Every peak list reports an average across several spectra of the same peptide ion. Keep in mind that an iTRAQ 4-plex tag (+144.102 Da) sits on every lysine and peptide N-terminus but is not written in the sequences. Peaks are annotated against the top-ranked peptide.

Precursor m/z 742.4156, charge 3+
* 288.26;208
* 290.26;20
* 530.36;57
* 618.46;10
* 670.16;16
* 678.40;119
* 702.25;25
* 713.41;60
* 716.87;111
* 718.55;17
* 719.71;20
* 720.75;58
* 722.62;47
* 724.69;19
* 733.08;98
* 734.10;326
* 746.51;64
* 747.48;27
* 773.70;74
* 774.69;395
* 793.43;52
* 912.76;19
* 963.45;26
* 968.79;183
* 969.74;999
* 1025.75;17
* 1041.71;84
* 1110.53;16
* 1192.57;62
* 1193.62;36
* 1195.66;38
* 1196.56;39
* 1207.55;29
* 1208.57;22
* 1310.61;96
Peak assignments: 288.26 y2 +LR; 678.40 y6; 793.43 y7 +N(+0.98); 963.45 y9 +GI; 1110.53 y10 +F; 1207.55 y11 +P; 530.36 b2 +IK; 746.51 b4 +TD; 716.87 b9^2; 774.69 b10^2 +N(+0.98); 969.74 b14^2; 747.48 b4+i; 1208.57 y11+i
Plausible peptides:
1. IKTDKPFGIN(+0.98)GSMDLR - 99%
Mods: deamidation on N10
Formula: C90[13C]9H165N24[15N]3O28S
Intensity explained: 61%
Bonds covered: 8 of 15
Taxon: Arabidopsis thaliana

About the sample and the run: The sample material stems from Arabidopsis thaliana. Precursors were fragmented using CID. MS2 resolution: low (0.5 m/z tolerance).